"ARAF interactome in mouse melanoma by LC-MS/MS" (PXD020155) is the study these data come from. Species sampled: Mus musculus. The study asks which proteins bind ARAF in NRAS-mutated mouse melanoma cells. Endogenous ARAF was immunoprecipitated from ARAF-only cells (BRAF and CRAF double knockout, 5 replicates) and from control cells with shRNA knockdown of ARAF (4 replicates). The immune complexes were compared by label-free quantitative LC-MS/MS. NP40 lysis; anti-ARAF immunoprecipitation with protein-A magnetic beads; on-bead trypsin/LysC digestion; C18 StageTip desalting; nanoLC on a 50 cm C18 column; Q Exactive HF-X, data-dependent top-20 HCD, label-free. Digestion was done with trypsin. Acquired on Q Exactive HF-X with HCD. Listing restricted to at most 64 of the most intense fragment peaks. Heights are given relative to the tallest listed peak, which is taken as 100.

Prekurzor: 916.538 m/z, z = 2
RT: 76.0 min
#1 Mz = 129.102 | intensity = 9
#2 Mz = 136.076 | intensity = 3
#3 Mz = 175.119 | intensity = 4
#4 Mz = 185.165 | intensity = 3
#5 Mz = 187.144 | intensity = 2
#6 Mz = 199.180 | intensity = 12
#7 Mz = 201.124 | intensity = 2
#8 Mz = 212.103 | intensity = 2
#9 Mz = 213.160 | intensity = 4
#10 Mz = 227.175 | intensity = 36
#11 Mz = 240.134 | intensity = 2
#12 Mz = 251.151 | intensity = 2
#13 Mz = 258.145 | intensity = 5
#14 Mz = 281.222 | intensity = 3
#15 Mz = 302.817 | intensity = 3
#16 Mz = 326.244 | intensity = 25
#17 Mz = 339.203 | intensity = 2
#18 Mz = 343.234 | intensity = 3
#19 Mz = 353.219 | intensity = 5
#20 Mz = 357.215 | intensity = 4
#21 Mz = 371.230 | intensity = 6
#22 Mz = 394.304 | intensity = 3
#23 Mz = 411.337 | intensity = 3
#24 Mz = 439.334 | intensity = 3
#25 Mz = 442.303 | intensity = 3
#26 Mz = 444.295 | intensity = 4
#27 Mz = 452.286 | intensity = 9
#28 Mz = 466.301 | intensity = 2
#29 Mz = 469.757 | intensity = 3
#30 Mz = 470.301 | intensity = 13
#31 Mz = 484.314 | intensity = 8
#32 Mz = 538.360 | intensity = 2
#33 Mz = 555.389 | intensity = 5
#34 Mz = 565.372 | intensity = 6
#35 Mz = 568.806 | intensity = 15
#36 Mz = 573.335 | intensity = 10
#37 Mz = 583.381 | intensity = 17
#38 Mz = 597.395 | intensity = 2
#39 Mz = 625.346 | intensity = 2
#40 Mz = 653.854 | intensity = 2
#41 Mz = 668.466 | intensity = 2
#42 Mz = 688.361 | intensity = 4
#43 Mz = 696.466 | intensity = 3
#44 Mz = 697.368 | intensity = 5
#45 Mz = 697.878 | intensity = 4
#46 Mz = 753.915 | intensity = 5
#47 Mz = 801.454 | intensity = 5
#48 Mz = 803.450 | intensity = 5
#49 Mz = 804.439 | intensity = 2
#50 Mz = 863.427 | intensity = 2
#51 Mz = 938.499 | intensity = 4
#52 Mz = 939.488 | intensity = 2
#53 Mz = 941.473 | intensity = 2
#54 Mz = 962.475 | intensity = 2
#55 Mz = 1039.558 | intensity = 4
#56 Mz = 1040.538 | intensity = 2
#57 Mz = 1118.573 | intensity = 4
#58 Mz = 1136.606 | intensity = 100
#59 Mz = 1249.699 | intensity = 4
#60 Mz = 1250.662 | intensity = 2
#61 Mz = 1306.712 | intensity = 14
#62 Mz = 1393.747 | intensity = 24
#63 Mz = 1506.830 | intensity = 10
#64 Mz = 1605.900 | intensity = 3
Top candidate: LLVISGIPTHLDEAVVR
How sure: 99%
Runners-up: none
Mods: none
Molecular formula: C83H142N22O24
Theoretical neutral mass: 1831.0567 Da
Backbone bonds with an ion: 13 of 16
Taxon: Mus musculus
Measured neutral mass: 1831.061 Da
Stretches of unproven order: A14-V16
Fragment annotation: 175.119 is y1 | 185.165 is LV-CO internal | 199.180 is a2 | 201.124 is IS internal | 213.160 is LV internal | 227.175 is b2 | 240.134 is ISG-H2O internal | 251.151 is HL internal | 258.145 is ISG internal | 326.244 is b3 | 357.215 is VISG internal | 371.230 is ISGI internal | 439.334 is b4 | 444.295 is y4 | 469.757 is y8++ | 555.389 is a6 | 565.372 is b6-H2O | 568.806 is y10++ | 573.335 is y5 | 583.381 is b6 | 625.346 is y11++ | 653.854 is y12++ | 668.466 is a7 | 688.361 is y6 | 696.466 is b7 | 697.368 is y13++ | 753.915 is y14++ | 801.454 is y7 | 803.450 is y15++ | 938.499 is y8 | 1039.558 is y9 | 1136.606 is y10 | 1249.699 is y11 | 1306.712 is y12 | 1393.747 is y13 | 1506.830 is y14 | 1605.900 is y15